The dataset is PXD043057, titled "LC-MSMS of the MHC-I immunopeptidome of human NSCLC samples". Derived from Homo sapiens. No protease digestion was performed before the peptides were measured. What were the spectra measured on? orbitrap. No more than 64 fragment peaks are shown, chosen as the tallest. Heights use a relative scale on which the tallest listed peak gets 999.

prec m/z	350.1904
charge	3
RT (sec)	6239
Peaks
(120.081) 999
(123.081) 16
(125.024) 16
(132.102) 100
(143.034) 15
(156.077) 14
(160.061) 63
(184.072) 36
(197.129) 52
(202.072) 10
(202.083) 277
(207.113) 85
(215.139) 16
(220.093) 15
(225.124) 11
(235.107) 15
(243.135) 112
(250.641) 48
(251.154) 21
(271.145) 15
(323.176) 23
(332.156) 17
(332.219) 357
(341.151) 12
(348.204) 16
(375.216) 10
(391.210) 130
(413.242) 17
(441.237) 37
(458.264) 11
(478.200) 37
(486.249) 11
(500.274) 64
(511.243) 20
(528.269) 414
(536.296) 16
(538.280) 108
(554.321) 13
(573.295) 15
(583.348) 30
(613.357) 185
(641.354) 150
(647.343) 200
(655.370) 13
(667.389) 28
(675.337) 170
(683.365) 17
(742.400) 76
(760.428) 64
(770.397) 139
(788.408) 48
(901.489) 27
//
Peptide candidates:
* FSFRHLEL - 0.99
Modified residues: none
Chemical formula: C50H73N13O12
Calculated mass: 1047.5502 Da
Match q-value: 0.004
Protein match: B-cell scaffold protein with ankyrin repeats (BANK1, Q8NDB2)
Taxon: Homo sapiens
Fragment matches: 120.08 F immonium, 528.27 SFRH internal, 647.34 a5, 675.34 b5, 391.21 SFR internal, 243.14 y2-H2O, 538.28 b4, 132.10 y1, 207.11 a2, 441.24 FRH internal, 667.39 y5, 901.49 y7, 536.30 RHLE internal, 235.11 b2, 554.32 FRHL internal